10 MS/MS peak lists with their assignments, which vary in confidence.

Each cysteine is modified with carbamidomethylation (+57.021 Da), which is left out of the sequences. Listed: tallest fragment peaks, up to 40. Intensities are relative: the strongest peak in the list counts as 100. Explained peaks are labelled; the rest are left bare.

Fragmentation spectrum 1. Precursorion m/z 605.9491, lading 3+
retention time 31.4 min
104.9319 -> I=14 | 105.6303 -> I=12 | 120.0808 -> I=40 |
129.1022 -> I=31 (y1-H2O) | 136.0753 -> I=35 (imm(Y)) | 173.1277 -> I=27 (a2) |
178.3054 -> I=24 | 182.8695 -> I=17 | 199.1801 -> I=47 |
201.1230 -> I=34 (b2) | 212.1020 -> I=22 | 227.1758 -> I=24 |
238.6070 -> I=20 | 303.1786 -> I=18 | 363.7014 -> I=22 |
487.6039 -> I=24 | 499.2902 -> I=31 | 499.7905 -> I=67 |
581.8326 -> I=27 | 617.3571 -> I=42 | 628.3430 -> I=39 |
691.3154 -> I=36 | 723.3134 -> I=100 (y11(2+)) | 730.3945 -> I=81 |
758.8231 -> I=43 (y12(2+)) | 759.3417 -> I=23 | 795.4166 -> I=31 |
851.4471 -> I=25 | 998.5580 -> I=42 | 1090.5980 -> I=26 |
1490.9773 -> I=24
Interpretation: LSVAPEMDIM[Oxidation]DYCKK
Probability correct: 40%
Could also be: LSVAPEM[Oxidation]DIMDYCKK, 20%; other, 40%
Observed mass: 1814.825 Da

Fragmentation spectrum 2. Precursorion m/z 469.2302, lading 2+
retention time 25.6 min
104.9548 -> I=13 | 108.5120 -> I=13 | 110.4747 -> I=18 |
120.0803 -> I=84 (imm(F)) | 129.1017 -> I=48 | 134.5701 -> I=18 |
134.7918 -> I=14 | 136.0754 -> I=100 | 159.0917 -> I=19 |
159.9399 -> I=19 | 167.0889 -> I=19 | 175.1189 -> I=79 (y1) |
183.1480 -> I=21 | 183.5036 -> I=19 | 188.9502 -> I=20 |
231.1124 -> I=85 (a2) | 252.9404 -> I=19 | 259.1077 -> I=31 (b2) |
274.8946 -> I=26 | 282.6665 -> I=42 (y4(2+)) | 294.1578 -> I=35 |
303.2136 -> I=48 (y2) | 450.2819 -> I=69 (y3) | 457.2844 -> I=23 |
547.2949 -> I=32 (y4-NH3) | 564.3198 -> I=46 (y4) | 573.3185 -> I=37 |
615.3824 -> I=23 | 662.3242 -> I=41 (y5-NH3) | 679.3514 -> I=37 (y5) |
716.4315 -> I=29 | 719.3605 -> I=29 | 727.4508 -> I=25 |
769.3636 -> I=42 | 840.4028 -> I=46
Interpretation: [Gln->pyro-Glu]-QFDNFKR
Probability correct: 99%
Could also be: nothing close
Precursor mass error: +0.5 ppm
Explained intensity: 47%
Backbone bonds with an ion: 5 of 6
Observed mass: 936.446 Da

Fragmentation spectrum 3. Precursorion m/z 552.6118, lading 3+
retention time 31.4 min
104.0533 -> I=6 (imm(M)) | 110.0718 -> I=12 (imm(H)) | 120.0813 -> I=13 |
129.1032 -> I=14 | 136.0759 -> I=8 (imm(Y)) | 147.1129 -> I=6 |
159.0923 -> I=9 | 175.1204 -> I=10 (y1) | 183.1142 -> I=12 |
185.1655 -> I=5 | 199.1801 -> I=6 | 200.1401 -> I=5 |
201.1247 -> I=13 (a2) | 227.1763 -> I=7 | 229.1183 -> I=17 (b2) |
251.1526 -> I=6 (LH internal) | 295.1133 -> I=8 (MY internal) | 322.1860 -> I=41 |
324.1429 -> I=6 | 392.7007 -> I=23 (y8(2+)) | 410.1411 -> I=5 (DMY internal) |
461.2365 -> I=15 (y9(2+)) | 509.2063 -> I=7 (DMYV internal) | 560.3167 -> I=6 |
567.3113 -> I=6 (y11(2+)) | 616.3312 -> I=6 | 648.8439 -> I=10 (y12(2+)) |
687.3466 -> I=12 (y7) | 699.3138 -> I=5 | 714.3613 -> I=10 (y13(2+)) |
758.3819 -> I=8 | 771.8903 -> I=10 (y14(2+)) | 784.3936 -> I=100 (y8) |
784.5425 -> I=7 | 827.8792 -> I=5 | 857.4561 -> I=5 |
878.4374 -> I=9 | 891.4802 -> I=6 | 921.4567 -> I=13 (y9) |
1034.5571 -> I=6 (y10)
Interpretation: LDMYVLHPPSAGAER
Probability correct: 99%
Could also be: nothing close
Precursor mass error: -0.1 ppm
Explained intensity: 62%
Backbone bonds with an ion: 9 of 14
Observed mass: 1654.814 Da

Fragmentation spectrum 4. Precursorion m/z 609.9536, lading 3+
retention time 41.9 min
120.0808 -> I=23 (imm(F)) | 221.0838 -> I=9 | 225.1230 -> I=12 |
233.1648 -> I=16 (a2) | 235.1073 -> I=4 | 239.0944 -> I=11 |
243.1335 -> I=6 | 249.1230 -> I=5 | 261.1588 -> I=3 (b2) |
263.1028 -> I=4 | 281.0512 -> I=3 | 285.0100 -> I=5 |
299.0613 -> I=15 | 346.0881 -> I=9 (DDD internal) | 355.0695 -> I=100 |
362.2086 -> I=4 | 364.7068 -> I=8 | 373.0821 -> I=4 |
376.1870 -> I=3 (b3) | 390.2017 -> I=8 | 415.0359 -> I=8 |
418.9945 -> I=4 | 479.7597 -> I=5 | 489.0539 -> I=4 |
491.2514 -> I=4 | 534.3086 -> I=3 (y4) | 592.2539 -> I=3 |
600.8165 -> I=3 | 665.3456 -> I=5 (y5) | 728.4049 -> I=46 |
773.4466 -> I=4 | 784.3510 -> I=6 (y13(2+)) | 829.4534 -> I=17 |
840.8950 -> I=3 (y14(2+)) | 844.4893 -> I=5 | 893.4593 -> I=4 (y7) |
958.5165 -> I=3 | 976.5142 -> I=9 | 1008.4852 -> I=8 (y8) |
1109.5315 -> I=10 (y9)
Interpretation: FLDDDLTDDIMCVKK
Probability correct: 99%
Could also be: nothing close
Precursor mass error: -2.2 ppm
Explained intensity: 23%
Backbone bonds with an ion: 8 of 14
Observed mass: 1826.839 Da

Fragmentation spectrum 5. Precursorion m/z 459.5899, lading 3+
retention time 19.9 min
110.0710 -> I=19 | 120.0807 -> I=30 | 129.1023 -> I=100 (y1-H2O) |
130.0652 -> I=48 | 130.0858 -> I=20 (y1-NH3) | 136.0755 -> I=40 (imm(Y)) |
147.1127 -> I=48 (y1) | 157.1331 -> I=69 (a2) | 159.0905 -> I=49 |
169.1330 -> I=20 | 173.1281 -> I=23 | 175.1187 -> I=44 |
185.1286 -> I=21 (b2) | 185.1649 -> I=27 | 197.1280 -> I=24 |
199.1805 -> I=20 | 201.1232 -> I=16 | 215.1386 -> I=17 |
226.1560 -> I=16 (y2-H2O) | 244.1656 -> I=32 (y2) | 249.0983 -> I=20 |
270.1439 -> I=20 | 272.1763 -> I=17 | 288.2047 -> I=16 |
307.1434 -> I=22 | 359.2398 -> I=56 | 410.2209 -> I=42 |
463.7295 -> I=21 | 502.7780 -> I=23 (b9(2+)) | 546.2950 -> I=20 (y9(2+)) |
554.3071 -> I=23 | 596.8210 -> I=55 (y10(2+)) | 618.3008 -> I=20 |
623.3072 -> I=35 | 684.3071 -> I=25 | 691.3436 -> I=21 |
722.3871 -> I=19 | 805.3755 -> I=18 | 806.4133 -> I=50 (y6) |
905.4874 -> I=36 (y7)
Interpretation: ALTSVVNYREPK
Probability correct: 99%
Could also be: nothing close
Precursor mass error: +1.4 ppm
Explained intensity: 43%
Backbone bonds with an ion: 7 of 11
Observed mass: 1375.748 Da

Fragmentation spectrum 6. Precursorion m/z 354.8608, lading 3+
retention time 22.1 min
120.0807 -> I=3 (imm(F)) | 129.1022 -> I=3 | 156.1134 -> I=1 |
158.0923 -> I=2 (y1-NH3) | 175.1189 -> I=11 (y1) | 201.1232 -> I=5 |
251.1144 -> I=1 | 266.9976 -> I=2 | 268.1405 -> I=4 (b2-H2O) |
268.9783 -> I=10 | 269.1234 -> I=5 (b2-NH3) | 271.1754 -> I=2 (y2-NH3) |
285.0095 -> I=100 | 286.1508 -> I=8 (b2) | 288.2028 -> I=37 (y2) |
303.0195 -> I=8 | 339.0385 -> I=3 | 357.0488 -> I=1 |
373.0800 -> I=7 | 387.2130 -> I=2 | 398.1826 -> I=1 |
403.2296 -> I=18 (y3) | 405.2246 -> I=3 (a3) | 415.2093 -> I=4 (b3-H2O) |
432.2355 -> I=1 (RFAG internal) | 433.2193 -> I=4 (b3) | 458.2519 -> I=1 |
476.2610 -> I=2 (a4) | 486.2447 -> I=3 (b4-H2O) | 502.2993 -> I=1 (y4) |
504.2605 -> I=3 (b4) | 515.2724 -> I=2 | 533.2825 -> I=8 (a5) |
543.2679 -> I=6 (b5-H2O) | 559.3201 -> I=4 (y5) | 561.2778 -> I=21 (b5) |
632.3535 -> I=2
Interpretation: ERFAGVDIR
Probability correct: 99%
Could also be: nothing close
Precursor mass error: -1.1 ppm
Explained intensity: 51%
Backbone bonds with an ion: 7 of 8
Observed mass: 1061.561 Da

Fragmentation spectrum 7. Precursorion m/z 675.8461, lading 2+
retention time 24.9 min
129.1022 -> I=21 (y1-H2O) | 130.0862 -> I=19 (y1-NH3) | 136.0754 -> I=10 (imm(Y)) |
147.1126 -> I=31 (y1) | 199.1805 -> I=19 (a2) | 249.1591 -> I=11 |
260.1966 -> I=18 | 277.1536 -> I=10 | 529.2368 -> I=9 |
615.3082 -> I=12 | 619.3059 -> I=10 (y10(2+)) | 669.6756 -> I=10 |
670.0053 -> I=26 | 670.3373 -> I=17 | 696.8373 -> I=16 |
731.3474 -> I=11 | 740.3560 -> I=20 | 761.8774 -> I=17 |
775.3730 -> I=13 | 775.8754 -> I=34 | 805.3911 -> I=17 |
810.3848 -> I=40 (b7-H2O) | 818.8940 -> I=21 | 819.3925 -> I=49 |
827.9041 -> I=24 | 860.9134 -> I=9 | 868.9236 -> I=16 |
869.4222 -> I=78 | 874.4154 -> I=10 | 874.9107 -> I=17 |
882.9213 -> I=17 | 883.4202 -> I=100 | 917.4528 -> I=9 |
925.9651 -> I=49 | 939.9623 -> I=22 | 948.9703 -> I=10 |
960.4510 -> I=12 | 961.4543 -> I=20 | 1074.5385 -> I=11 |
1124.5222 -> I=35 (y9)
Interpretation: LLDEDEIRGYK
Probability correct: 90%
Could also be: nothing close
Precursor mass error: -3.7 ppm
Explained intensity: 20%
Backbone bonds with an ion: 3 of 10
Observed mass: 1349.678 Da

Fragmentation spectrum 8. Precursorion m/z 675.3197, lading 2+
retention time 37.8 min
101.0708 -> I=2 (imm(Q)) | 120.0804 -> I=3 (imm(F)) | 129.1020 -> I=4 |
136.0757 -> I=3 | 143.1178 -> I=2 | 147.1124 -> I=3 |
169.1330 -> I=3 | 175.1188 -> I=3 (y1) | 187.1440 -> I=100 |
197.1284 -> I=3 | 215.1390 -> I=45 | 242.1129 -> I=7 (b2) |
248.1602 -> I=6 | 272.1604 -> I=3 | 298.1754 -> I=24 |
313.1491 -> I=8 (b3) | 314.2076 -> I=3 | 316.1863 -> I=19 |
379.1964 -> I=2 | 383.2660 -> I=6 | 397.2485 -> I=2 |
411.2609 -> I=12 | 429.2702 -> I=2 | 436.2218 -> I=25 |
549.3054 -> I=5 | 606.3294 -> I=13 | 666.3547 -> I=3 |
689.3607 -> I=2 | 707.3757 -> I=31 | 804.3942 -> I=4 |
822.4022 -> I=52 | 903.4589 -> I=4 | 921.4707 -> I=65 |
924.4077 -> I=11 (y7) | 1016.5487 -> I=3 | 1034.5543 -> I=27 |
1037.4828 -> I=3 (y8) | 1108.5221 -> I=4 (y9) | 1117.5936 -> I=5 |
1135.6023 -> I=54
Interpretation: [Acetyl]-AQALSEEEFQR
Probability correct: 90%
Could also be: nothing close
Precursor mass error: -0.8 ppm
Explained intensity: 7%
Backbone bonds with an ion: 4 of 10
Observed mass: 1348.625 Da

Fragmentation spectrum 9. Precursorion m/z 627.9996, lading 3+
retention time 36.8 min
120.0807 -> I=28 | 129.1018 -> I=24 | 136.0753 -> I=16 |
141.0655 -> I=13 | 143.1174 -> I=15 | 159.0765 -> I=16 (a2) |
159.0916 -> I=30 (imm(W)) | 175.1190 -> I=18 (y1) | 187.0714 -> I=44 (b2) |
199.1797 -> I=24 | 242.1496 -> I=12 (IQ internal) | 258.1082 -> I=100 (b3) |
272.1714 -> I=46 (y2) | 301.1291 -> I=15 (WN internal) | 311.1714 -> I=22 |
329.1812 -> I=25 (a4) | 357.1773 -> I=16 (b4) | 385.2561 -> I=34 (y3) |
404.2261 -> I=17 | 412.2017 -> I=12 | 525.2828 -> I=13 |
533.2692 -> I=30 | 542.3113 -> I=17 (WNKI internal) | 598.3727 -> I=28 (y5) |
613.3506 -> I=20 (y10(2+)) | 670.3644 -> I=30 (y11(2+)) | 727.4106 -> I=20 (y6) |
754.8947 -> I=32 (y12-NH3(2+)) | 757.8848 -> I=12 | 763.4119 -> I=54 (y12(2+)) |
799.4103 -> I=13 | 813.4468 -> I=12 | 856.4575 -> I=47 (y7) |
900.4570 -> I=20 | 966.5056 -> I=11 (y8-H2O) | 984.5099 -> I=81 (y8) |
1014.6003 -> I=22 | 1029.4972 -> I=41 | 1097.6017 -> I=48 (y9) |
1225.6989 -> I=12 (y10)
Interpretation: ADAVWNKIQEENVIPR
Probability correct: 99%
Could also be: nothing close
Precursor mass error: +1.3 ppm
Explained intensity: 69%
Backbone bonds with an ion: 13 of 15
Observed mass: 1880.977 Da

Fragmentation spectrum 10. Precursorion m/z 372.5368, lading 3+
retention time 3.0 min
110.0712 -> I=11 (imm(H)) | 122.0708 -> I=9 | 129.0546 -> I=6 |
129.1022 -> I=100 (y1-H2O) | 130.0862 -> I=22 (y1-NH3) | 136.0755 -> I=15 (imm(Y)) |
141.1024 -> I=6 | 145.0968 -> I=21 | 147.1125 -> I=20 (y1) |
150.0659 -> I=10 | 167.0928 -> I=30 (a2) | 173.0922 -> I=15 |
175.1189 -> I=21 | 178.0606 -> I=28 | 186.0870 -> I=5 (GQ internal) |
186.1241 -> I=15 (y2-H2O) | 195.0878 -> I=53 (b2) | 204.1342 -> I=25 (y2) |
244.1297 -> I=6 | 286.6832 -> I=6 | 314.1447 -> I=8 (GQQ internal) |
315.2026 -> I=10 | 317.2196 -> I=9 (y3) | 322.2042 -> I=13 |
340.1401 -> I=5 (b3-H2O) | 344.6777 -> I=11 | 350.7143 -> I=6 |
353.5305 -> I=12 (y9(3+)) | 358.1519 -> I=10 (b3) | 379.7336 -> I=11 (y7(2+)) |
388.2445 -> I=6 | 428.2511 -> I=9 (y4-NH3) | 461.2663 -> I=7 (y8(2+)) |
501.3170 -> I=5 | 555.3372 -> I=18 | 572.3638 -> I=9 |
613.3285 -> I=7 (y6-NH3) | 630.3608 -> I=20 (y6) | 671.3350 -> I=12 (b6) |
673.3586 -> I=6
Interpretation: GHYKGQQIGK
Probability correct: 99%
Could also be: nothing close
Precursor mass error: +0.2 ppm
Explained intensity: 66%
Backbone bonds with an ion: 8 of 9
Observed mass: 1114.589 Da

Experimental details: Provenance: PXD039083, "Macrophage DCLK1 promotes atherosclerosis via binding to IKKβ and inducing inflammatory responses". The sample material stems from Homo sapiens. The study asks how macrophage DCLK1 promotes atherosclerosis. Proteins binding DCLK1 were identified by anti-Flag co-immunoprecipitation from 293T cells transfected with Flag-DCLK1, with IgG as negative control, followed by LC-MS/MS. Experimental condition: strain: HEK293T; material: cell lysate immunoprecipitate; genotype: Flag-DCLK1 overexpression; extract: co-immunoprecipitation. Cleavage enzyme: trypsin. Fragmentation was carried out by HCD, with Q Exactive Plus as the instrument.